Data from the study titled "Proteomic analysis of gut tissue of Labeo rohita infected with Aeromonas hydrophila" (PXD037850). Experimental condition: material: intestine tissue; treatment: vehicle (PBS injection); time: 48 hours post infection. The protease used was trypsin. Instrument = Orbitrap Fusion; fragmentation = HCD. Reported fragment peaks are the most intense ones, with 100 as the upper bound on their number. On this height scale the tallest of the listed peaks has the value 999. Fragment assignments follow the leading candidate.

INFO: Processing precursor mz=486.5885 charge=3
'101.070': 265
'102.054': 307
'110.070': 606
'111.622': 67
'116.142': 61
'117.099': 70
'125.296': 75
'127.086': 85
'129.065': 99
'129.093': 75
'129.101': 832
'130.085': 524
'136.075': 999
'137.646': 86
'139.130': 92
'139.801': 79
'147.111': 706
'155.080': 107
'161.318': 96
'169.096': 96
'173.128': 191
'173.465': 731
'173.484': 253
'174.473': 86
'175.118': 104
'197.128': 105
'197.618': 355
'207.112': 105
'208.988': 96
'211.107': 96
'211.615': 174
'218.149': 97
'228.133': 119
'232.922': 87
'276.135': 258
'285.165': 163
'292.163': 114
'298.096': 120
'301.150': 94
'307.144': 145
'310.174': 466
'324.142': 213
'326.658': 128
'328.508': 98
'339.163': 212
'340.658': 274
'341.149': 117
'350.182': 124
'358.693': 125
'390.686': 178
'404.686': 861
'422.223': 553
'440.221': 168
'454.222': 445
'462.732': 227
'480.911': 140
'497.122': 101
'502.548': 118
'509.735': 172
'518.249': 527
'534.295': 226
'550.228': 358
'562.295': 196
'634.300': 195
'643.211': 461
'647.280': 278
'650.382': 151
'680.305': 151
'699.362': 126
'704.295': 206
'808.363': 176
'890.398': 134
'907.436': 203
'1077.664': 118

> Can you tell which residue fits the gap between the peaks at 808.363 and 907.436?
The separation is 99.073, consistent with valine (V) at residue mass 99.068.

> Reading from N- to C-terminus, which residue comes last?
It is lysine (K).

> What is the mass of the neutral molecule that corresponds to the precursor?
First m/z − 1.00728, then × 3: 1456.744 Da.

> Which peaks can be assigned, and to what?
Y immonium at 136.075 | b6(2+) at 404.686 | y1-18 at 129.101 | y1 at 147.111 | H immonium at 110.070 | b3 at 422.223 | b8(2+) at 518.249 | y1-17 at 130.085 | y2 at 310.174 | b7(2+) at 454.222 | E immonium at 102.054 | b5(2+) at 340.658 | Q immonium at 101.070 | b4(2+) at 276.135 | y4-17 at 534.295 | b7 at 907.436 | b6 at 808.363 | b3(2+) at 211.615 | b8-17(2+) at 509.735 | b2 at 285.165 | y5 at 650.382 | b5 at 680.305 | prec-17(3+) at 480.911 | b7-17 at 890.398 | int. QV at 228.133 | y2-18 at 292.163

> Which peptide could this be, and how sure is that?
RQHEEQVQIYK (99%)

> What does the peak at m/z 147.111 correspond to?
It is y1 at m/z 147.111: the last residue (K), charge 1+.

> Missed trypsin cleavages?
The number of missed sites is 1: after R1.